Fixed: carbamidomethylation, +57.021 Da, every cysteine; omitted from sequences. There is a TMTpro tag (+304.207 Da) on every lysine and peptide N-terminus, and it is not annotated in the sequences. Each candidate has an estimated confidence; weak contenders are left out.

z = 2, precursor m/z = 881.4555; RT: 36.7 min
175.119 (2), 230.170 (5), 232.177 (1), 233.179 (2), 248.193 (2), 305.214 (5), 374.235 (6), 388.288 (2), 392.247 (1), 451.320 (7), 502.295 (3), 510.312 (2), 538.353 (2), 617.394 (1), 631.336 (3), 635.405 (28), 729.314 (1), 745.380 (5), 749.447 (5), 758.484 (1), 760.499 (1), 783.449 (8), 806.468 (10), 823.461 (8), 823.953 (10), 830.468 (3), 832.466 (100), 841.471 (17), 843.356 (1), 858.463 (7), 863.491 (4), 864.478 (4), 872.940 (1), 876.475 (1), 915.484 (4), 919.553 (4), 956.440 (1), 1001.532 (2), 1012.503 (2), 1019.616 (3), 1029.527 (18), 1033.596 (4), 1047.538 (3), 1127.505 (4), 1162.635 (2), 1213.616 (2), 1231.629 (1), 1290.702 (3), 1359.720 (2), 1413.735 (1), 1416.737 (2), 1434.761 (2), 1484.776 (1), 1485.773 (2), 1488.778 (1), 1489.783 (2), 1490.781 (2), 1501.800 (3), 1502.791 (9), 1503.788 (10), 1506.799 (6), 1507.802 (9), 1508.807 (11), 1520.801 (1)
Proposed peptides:
1) S[Phospho]QENLGNPSK - 99%
Calculated mass: 1760.8955 Da
Explained intensity: 58%
Bond coverage: 9 of 9
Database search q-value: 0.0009
Marked peaks: 305.214 = intact tag; 451.320 = y1; 502.295 = b2-98; 538.353 = y2; 617.394 = y3-18; 631.336 = b3-98; 635.405 = y3; 729.314 = b3; 745.380 = b4-98; 749.447 = y4; 806.468 = y5; 832.466 = precursor-98^2+; 843.356 = b4; 858.463 = b5-98; 872.940 = precursor-17^2+; 915.484 = b6-98; 919.553 = y6; 956.440 = b5; 1029.527 = b7-98; 1033.596 = y7; 1127.505 = b7; 1162.635 = y8; 1213.616 = b9-98; 1290.702 = y9

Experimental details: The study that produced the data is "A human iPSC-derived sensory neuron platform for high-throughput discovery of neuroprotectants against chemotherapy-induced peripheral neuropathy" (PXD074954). Origin (species): Homo sapiens. The protein sample was treated with trypsin for digestion. Which instrument and fragmentation? Orbitrap Ascend and HCD.